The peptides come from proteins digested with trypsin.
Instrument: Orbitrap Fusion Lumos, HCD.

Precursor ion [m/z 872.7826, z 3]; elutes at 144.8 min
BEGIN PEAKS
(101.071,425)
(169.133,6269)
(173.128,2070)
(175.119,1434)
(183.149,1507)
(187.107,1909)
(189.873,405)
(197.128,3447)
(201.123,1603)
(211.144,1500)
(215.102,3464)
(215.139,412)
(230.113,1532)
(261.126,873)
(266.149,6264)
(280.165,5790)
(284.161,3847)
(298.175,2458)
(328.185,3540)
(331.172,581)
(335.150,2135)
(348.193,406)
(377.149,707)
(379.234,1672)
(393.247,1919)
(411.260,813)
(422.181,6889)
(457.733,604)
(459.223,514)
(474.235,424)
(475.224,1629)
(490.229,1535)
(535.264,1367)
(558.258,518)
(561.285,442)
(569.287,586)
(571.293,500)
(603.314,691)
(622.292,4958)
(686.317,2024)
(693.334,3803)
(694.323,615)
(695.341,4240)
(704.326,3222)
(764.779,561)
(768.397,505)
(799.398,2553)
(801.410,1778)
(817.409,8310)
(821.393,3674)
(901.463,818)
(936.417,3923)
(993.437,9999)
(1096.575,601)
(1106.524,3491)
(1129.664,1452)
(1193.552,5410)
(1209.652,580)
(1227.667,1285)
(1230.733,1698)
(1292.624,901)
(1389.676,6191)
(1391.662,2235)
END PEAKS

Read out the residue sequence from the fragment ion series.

The precursor m/z of 872.7826 at charge 3+ translates to a neutral mass of 2615.326 Da.

y ladder, starting at 19.018 for water plus a proton, read from the C-terminus:
y1 175.119: +156.101 = R
y2 335.150: +160.031 = C(+57.02)
y3 422.181: +87.031 = S
y4 535.264: +113.083 = L/I
y5 622.292: +87.028 = S
y6 693.334: +71.042 = A
y7 821.393: +128.059 = Q
y8 936.417: +115.024 = D
y9 993.437: +57.020 = G
y10 1106.524: +113.087 = L/I
y11 1193.552: +87.028 = S
y12 1292.624: +99.072 = V
y13 1389.676: +97.052 = P
Step from the final y ion to the whole peptide (MH+): 1226.66 = an unread stretch

b series, reading in from the N-terminus, initial value a proton (1.007):
b2 215.102: +214.095 = a gap (could be D + V, in either order)
b3 328.185: +113.083 = L/I
b4 475.224: +147.039 = M(+15.99)
b6 704.326: +229.102 = a gap (could be Q + T, in either order)
b7 817.409: +113.083 = L/I
b? 1227.667: +410.258 = an unread stretch

These steps get as far as <214.095>LM[Oxidation]<229.102>L<410.258>PVSLGDQASLSC[Carbamidomethyl]R, leaving the gaps open. Each L may be isoleucine.

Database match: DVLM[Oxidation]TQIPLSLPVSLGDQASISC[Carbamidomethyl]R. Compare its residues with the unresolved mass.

DV weighs 214.095, for the gap of 214.095.
TQ weighs 229.106, for the gap of 229.102.
PLSL weighs 410.253, for the gap of 410.258.
Total: 2615.330 Da calculated, 2615.326 Da from the precursor.

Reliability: confident, 99%
Fragment ions: 101.071 is imm Q, 169.133 is int. PV-CO, 173.128 is int. LS-CO, 175.119 is y1, 183.149 is int. IP-CO, 187.107 is a2, 197.128 is int. PV, 201.123 is int. LS, 211.144 is int. IP, 215.102 is b2, 230.113 is int. TQ, 261.126 is int. LM[Oxidation], 266.149 is int. PVS-H2O, 280.165 is int. PLS-H2O, 284.161 is int. PVS, 298.175 is int. PLS, 328.185 is b3, 335.150 is y2, 377.149 is int. M[Oxidation]TQ, 411.260 is int. IPLS, 422.181 is y3, 475.224 is b4, 490.229 is int. LM[Oxidation]TQ, 535.264 is y4, 558.258 is b5-H2O, 622.292 is y5, 686.317 is b6-H2O, 693.334 is y6, 695.341 is y13 2+, 704.326 is b6, 799.398 is b7-H2O, 817.409 is b7, 821.393 is y7, 936.417 is y8, 993.437 is y9, 1096.575 is b10-H2O, 1106.524 is y10, 1193.552 is y11, 1209.652 is b11-H2O, 1227.667 is b11, 1292.624 is y12, 1389.676 is y13